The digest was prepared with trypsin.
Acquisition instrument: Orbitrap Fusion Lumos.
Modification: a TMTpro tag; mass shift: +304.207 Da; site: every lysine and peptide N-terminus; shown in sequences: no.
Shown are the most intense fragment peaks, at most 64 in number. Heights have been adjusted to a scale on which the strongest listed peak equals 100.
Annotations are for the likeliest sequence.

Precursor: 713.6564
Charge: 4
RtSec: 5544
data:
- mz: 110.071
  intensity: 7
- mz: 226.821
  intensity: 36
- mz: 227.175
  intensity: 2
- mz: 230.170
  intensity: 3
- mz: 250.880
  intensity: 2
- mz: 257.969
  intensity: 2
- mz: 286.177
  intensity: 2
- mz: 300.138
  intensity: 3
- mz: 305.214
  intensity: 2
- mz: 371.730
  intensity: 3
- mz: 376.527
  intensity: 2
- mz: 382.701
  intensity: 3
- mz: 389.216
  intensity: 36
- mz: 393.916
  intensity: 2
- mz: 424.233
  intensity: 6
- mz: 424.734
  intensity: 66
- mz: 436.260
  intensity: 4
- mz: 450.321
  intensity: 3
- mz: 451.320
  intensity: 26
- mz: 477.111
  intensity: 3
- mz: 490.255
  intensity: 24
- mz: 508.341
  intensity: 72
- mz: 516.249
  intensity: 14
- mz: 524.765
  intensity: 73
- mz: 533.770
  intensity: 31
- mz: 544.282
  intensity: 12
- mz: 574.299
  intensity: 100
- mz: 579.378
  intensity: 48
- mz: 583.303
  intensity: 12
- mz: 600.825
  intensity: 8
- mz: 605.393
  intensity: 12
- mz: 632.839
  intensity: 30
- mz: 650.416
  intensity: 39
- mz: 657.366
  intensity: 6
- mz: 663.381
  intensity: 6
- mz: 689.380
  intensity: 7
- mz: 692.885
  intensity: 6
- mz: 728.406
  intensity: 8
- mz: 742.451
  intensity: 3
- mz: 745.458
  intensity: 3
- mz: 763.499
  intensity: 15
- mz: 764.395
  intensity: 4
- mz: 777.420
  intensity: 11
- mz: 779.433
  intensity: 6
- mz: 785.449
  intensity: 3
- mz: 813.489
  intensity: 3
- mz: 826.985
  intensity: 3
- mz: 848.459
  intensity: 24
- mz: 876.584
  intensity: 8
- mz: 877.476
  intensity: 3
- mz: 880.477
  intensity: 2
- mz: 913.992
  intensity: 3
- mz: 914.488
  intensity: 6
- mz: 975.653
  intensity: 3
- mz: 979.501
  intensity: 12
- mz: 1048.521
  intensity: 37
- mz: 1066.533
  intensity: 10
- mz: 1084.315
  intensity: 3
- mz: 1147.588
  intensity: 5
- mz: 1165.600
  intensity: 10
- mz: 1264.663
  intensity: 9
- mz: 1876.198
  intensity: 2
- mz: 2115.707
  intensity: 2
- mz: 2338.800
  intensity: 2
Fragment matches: 110.071 immonium H | 305.214 tag ion | 371.730 y4(2+) | 451.320 y1 | 544.282 b7(2+) | 600.825 b8(2+) | 605.393 y3 | 657.366 b9(2+) | 692.885 b10(2+) | 728.406 b11(2+) | 742.451 y4 | 779.433 b4 | 813.489 y5 | 913.992 b14(2+) | 914.488 b14(2+) M+1
Peptide: FQQAHNGILAAIEEVIAHGPK 85%
PTMs: only the fixed ones; Calculated monoisotopic mass: 2850.6001 Da; Backbone bonds with an ion: 11 of 20; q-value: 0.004; Stretches of unproven order: F1-A4, H5-G7, I12-E14, V15-I16, G19-P20